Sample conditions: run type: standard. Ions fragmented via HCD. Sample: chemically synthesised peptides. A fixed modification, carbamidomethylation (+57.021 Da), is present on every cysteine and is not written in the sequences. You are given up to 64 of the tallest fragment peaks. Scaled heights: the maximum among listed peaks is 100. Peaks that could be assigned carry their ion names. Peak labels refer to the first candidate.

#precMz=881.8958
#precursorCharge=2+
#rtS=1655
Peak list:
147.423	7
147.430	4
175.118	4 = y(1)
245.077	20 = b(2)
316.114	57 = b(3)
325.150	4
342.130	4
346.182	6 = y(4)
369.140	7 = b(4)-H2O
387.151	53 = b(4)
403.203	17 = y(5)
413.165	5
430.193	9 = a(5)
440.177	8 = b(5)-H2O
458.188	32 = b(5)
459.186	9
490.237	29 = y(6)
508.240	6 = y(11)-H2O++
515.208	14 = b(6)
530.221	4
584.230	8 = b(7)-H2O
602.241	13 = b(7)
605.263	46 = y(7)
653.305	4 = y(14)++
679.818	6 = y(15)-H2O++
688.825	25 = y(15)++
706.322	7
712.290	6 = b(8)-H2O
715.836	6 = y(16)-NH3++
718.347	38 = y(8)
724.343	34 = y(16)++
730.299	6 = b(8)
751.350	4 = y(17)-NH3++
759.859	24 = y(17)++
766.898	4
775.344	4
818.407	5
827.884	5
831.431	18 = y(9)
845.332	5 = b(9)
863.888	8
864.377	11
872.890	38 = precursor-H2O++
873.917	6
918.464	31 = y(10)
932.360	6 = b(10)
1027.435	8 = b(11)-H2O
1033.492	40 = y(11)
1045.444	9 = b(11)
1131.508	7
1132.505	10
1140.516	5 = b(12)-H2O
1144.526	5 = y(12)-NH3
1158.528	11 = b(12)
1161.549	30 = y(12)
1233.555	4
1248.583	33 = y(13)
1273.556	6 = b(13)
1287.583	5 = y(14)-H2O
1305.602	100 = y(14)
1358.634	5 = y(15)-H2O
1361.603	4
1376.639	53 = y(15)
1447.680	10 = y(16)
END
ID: DEAAAGSQDSLLDSGGGGR
Conf.: 0.99
Molecular formula: C68H111N23O32
Theoretical neutral mass: 1761.7765 Da
Mass error: +0.3 ppm
Backbone bonds with an ion: 15 of 18
Measured neutral mass: 1761.777 Da